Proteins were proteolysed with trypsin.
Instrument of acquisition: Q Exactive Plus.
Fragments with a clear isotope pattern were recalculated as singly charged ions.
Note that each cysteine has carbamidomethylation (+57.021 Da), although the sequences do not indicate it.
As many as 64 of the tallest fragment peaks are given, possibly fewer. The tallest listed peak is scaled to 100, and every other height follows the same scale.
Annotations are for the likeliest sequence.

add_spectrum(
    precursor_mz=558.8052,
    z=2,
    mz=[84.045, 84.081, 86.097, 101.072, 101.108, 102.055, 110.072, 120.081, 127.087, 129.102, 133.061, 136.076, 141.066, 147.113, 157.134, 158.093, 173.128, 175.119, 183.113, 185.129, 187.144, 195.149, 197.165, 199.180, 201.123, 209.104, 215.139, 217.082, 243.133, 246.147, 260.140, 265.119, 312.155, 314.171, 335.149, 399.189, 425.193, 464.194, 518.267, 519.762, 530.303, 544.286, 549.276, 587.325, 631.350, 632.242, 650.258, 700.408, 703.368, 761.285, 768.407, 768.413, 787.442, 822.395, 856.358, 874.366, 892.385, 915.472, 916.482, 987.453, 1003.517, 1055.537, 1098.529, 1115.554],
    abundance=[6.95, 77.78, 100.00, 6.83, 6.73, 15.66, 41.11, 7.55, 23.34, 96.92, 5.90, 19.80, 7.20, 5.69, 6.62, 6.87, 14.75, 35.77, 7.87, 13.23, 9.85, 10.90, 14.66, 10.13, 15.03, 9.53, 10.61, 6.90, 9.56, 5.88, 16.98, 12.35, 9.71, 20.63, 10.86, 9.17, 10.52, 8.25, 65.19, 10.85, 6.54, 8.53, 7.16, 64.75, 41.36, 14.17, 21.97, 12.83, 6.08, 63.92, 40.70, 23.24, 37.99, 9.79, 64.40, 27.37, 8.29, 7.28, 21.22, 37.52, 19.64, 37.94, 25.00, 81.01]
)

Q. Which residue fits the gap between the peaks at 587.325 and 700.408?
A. The gap equals 113.083 and corresponds to leucine or isoleucine (L/I), which has a residue mass of 113.084.

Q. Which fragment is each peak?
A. 175.119 -> y1 +R; 530.303 -> y4 +QQV; 587.325 -> y5 +G; 700.408 -> y6 +I; 787.442 -> y7 +S; 916.482 -> y8 +E; 1003.517 -> y9 +S; 201.123 -> b2 +LS; 158.093 -> y1-NH3; 183.113 -> b2-H2O; 312.155 -> b3-H2O; 399.189 -> b4-H2O; 173.128 -> a2; 84.045 -> imm(E-H2O); 86.097 -> imm(L/I); 101.072 -> imm(Q); 102.055 -> imm(E)

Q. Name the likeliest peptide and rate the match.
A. LSESIGQQVR
Estimated probability: 0.99
Other contenders: none